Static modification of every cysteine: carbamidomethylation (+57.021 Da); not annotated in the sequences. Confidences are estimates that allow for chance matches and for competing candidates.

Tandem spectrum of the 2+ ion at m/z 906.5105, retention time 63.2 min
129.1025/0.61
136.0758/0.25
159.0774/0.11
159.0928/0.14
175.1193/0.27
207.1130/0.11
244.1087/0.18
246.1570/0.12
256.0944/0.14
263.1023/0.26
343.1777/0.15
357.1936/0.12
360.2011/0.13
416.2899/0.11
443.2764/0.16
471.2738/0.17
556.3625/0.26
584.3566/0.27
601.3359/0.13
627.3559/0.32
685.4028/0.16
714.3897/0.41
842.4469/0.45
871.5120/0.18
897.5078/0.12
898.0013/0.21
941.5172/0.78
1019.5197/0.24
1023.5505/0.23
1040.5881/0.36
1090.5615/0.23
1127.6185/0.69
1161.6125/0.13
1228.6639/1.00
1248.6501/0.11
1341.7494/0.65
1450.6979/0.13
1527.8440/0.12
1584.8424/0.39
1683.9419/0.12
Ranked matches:
1. KVGWLTSVVQSPVAGQR (99%)
Theoretical neutral mass: 1811.0054 Da; Intensity explained: 75%; Bond coverage: 13 of 16; Protein match: Glycine cleavage system protein T (BHS09_31870, A0AAE6G5Z7); Species: Myxococcus xanthus; Neutral mass: 1811.006 Da; Order not shown by the fragments: P12-A14, G15-Q16
Fragment assignments:
129.1025/0.61 [?]
136.0758/0.25 [?]
159.0774/0.11 [?]
159.0928/0.14 [immonium W]
175.1193/0.27 [y(1)]
207.1130/0.11 [?]
244.1087/0.18 [internal-GW]
246.1570/0.12 [?]
256.0944/0.14 [?]
263.1023/0.26 [?]
343.1777/0.15 [y(3)-17]
357.1936/0.12 [internal-GWL]
360.2011/0.13 [y(3)]
416.2899/0.11 [?]
443.2764/0.16 [a(4)]
471.2738/0.17 [b(4)]
556.3625/0.26 [a(5)]
584.3566/0.27 [b(5)]
601.3359/0.13 [?]
627.3559/0.32 [y(6)]
685.4028/0.16 [b(6)]
714.3897/0.41 [y(7)]
842.4469/0.45 [y(8)]
871.5120/0.18 [b(8)]
897.5078/0.12 [parent-18^2]
898.0013/0.21 [parent-17^2]
941.5172/0.78 [y(9)]
1019.5197/0.24 [?]
1023.5505/0.23 [y(10)-17]
1040.5881/0.36 [y(10)]
1090.5615/0.23 [?]
1127.6185/0.69 [y(11)]
1161.6125/0.13 [?]
1228.6639/1.00 [y(12)]
1248.6501/0.11 [?]
1341.7494/0.65 [y(13)]
1450.6979/0.13 [?]
1527.8440/0.12 [y(14)]
1584.8424/0.39 [y(15)]
1683.9419/0.12 [y(16)]

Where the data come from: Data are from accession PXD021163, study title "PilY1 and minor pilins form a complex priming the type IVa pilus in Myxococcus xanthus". Origin (species): Myxococcus xanthus DK 1622. The sample: strain: DK1622 derivative. For digestion, trypsin was used. Spectra from Q Exactive.